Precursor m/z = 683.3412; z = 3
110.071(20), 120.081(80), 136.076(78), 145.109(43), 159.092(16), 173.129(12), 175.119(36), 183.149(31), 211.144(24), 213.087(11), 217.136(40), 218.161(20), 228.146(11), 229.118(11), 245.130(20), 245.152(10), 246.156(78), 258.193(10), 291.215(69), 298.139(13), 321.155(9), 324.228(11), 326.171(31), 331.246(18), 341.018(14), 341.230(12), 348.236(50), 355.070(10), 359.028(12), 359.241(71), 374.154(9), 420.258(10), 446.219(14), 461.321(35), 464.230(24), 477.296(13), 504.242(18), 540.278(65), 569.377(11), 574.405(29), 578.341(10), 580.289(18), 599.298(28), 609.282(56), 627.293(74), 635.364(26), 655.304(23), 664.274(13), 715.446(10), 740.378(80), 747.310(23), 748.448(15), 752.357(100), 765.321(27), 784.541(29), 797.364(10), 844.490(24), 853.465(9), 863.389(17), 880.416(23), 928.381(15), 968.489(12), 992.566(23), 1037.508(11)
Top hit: [+144.1021]-MTSYIIDSLQPDTTYR (0.98)
Formula: C87[13C]3H142N21[15N]O30S | Calculated monoisotopic mass: 2047.0054 Da | Error: -1.8 ppm | Explained intensity: 40% | Backbone bonds with an ion: 10 of 15 | Species: Mus musculus | Neutral mass: 2047.002 Da | Order not fixed by the main ion series: M1-S3, S8-L9, T13-Y15
Fragment annotation: Y immonium 136.076, intact tag 145.109, y1+ 175.119, y2-NH3+ 321.155, b3-H2O+ 446.219, b3+ 464.230, y4+ 540.278, a4+ 599.298, b4-H2O+ 609.282, b4+ 627.293, y5+ 655.304, b5+ 740.378, y6+ 752.357, b6+ 853.465, y7-NH3+ 863.389, y7+ 880.416, b7+ 968.489, b8-H2O+ 1037.508

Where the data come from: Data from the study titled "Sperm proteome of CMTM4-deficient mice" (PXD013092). The analysed material came from Mus musculus. Conditions of this sample: material: sperm; itraq mix: Cmtm4 knockout and wild type. Digested with trypsin. The measurements were made on Q Exactive.